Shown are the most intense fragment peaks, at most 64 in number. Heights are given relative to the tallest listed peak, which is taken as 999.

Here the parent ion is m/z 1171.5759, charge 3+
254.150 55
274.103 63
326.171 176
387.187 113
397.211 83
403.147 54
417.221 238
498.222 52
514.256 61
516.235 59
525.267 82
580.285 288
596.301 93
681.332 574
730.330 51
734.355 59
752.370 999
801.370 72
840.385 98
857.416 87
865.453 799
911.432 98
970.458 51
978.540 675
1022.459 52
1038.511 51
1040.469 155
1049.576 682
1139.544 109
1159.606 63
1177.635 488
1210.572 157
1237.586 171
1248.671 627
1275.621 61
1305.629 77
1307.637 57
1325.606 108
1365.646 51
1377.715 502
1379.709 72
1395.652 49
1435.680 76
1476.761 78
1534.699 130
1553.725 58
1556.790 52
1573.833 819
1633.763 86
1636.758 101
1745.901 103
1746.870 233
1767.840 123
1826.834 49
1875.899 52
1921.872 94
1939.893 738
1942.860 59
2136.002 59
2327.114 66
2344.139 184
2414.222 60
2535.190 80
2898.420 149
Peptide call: LSADEVDAVEAHGTGTTLGDPVEAQALLATYGQGR [confident]
Bond coverage: 20 of 34; Protein: Erythronolide synthase, modules 1 and 2 (eryA4, A0ABY3YT70); Location: 318-352; Protein's organism: Streptomyces rimosus
Peaks accounted for:
  417.22 y4
  580.29 y5
  681.33 y6
  752.37 y7
  865.45 y8
  978.54 y9
  1049.58 y10
  1177.64 y11
  1248.67 y12
  1377.72 y13
  1573.83 y15
  1745.90 y17
  2898.42 y29
  387.19 b4
  516.24 b5
  730.33 b7
  801.37 b8
  1237.59 b12
  1395.65 b14
  1553.73 b16
  1767.84 b18
  1939.89 b20
  970.46 b20²⁺
  2136.00 b22
  2535.19 b26
  734.36 y7-H2O
  1556.79 y15-NH3
  254.15 b3-H2O
  498.22 b5-H2O
  1636.76 b17-H2O
  1921.87 b20-H2O
  274.10 int. SAD
  326.17 int. PVE
  397.21 int. PVEA
  403.15 int. SADE
  525.27 int. PVEAQ
  596.30 int. PVEAQA

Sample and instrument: Taxonomy: Streptomyces rimosus subsp. rimosus. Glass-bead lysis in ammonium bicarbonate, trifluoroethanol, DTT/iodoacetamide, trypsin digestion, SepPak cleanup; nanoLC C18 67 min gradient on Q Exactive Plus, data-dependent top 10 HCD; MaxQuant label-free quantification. The sample: material: cells. Proteins were proteolysed with trypsin. Where isotope peaks gave a fragment's charge, it was converted to its singly charged m/z.